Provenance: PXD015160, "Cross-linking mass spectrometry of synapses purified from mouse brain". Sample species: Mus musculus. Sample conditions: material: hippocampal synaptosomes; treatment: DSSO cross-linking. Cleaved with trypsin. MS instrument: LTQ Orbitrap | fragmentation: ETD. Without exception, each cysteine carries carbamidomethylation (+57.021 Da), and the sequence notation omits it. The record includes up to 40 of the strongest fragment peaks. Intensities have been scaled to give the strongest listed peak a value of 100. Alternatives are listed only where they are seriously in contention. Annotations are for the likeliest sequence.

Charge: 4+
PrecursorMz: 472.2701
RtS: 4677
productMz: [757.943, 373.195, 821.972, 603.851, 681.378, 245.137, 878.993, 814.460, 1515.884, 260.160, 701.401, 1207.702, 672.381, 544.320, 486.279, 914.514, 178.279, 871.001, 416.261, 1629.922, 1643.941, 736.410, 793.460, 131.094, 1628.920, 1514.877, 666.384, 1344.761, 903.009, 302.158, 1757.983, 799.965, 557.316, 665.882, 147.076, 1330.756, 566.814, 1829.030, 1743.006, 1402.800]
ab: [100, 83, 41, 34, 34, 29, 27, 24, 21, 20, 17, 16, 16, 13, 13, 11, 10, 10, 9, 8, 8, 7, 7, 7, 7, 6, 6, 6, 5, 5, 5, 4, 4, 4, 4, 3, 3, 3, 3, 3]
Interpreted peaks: y16+ 1643.941, z1+ 131.094, z2+ 245.137, z3+ 302.158, z4+ 373.195, z5+ 486.279, z6+ 557.316, z13++ 603.851, z14++ 672.381, z15++ 736.410, z16++ 814.460, z17++ 871.001, c1+ 147.076, c2+ 260.160, c3+ 416.261, c4+ 544.320, c5+ 681.378, c10++ 566.814, c12+ 1330.756, c12++ 665.882, c13++ 701.401, c14+ 1514.877, c14++ 757.943, c15++ 793.460, c16++ 821.972, c17++ 878.993, z13+H+ 1207.702, z14+H+ 1344.761, z16+H+ 1628.920, c12++ isotope 666.384, z16+H+ isotope 1629.922
Interpretation: ELRQHGPPSIVVAIAGNK, probability 99%
Chemical formula: C83H140N26O24
Error: -1.1 ppm
Cleavages seen: 12 of 17
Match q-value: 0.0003
From protein: Ras-related protein Rab-22A (Rab22a, P35285)
Protein positions: 102-119
Species: Mus musculus
Order taken from the database: G6-I10